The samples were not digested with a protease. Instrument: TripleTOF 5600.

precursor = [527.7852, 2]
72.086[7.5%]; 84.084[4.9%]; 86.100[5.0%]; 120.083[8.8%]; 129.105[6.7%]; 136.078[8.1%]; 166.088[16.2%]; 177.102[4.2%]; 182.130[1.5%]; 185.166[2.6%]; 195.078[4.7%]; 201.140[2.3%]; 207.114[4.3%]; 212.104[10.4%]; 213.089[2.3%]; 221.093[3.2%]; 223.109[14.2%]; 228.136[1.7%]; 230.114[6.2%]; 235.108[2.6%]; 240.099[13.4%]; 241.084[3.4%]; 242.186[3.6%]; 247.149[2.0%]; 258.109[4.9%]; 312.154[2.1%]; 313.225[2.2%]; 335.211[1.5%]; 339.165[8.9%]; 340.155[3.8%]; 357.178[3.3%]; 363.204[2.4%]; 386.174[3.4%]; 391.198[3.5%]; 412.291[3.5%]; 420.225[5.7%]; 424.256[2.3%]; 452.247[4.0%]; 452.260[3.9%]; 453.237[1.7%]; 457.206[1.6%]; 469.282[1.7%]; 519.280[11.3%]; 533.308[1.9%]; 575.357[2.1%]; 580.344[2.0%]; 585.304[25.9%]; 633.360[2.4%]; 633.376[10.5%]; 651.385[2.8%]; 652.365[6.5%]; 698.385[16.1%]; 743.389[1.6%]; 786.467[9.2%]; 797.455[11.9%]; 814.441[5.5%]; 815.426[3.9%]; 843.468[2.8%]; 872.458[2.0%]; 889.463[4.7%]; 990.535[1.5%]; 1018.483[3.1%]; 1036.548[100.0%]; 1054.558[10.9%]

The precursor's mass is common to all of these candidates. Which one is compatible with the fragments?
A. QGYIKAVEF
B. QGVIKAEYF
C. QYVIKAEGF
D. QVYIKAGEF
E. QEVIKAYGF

QEVIKAYGF, choice E. b and y ion matches: 2 for A, 2 for B, 4 for C, 4 for D and 10 for E.

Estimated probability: 99%
Fragment ions: y1 (166.09), y2 (223.11), y3 (386.17), y4 (457.21), y5 (585.30), y6 (698.39), y7 (797.46), b2 (258.11), b3 (357.18), b8 (889.46), b2-H2O (240.10), b2-NH3 (241.08), b3-H2O (339.17), b3-NH3 (340.16), b4-H2O (452.25), b4-NH3 (453.24), b5-H2O (580.34), b6-H2O (651.39), b6-NH3 (652.37), b7-H2O (814.44), b7-NH3 (815.43), b8-NH3 (872.46), a2 (230.11), precursor (1054.56), int AY-CO (207.11), int YG (221.09), int AY (235.11), int IK (242.19), int IKA (313.23), int KAY (363.20), int VIKA (412.29), int KAYG (420.23), imm. F (120.08), imm. Y (136.08)